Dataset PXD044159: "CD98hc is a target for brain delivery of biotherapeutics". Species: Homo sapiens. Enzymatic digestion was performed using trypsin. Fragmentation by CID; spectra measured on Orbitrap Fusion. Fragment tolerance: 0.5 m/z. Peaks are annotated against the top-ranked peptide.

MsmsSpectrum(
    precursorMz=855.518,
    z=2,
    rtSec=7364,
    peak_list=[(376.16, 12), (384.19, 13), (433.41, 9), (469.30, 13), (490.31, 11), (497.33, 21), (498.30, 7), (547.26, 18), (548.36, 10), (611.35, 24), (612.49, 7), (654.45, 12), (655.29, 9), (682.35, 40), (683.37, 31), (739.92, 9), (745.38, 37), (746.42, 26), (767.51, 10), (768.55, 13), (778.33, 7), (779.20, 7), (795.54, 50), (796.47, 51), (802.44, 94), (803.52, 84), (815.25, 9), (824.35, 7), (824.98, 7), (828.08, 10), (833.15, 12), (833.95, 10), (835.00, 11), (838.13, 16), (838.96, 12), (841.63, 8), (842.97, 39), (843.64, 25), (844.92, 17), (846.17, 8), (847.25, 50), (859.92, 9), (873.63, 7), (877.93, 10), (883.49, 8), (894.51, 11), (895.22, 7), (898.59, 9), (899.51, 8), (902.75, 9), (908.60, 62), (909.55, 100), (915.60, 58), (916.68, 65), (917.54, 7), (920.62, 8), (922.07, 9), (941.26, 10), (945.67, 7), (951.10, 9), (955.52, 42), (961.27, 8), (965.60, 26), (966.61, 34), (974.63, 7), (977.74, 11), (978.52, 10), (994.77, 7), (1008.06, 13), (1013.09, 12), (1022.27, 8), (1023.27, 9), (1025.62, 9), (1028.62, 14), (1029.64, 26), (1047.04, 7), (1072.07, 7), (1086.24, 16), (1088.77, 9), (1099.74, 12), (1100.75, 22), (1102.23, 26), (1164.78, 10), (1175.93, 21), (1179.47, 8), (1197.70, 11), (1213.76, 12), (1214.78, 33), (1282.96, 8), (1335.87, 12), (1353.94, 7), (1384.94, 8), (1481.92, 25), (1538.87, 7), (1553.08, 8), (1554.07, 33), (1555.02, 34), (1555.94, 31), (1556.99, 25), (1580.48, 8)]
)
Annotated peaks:
mz,ion
376.16,y_1
433.41,y_2
490.31,y_3
547.26,y_4
745.38,y_6
802.44,y_7
915.60,y_8
1028.62,y_9
1099.74,y_10
1213.76,y_11
384.19,b_2
497.33,b_3
611.35,b_4
682.35,b_5
795.54,b_6
908.60,b_7
965.60,b_8
778.33,b_6-NH3
469.30,a_3
654.45,a_5
767.51,a_6
498.30,b_3 isotope
612.49,b_4 isotope
Hits:
* (+229.16)-PGLNAILGPTGGGK(+229.16)	0.99
Elemental formula: C71[13C]8H134N18[15N]2O21 | Share of listed intensity explained: 30% | Bonds covered: 11 of 13 | From protein: Broad substrate specificity ATP-binding cassette transporter ABCG2 (ABCG2, Q9UNQ0) | Location: 73-86